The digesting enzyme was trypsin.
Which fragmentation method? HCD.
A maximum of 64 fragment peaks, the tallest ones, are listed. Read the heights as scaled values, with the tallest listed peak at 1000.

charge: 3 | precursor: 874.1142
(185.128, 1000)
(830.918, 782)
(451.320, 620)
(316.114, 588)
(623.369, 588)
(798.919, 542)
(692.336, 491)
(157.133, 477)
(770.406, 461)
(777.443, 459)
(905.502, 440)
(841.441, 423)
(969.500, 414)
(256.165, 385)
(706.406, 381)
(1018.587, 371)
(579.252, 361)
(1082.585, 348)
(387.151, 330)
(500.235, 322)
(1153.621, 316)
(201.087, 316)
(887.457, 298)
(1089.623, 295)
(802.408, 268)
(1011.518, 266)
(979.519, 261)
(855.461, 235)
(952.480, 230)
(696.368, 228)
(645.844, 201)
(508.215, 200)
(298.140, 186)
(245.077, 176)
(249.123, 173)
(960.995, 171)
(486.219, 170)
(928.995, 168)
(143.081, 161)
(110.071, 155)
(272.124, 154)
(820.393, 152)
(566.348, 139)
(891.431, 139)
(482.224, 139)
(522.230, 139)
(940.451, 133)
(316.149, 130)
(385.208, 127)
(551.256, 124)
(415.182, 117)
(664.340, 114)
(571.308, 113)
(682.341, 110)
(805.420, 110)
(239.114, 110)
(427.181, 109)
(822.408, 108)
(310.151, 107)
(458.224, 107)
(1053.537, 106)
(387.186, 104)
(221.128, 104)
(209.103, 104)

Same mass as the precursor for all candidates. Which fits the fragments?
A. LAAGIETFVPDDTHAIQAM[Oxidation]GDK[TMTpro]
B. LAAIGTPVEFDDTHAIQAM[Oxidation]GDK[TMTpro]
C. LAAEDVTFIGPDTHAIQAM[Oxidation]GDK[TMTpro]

LAAEDVTFIGPDTHAIQAM[Oxidation]GDK[TMTpro], option C.

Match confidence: 99%
Marked peaks: 110.071: H immonium; 143.081: int(AA); 157.133: a2; 185.128: b2; 201.087: int(AE); 209.103: int(HA); 221.128: int(TF-CO); 239.114: int(TH); 245.077: int(ED); 249.123: int(TF); 256.165: b3; 272.124: int(AAE); 298.140: int(DVT-H2O); 310.151: int(THA); 316.114: int(AED); 316.149: int(DVT); 385.208: b4; 387.151: int(AAED); 415.182: int(AEDV); 451.320: y1; 482.224: b5-H2O; 500.235: b5; 522.230: int(PDTHA); 566.348: y2; 623.369: y3; 645.844: y9++; 682.341: b7-H2O; 696.368: y10++; 706.406: y4-CH4SO; 770.406: y4; 777.443: y5-CH4SO; 798.919: y13-CH4SO++; 802.408: y12++; 822.408: y13-NH3++; 830.918: y13++; 841.441: y5; 855.461: y14-CH4SO++; 887.457: y14++; 905.502: y6-CH4SO; 928.995: y15-CH4SO++; 952.480: y6-NH3; 960.995: y15++; 969.500: y6; 979.519: y16-CH4SO++; 1011.518: y16++; 1018.587: y7-CH4SO; 1082.585: y7; 1089.623: y8-CH4SO; 1153.621: y8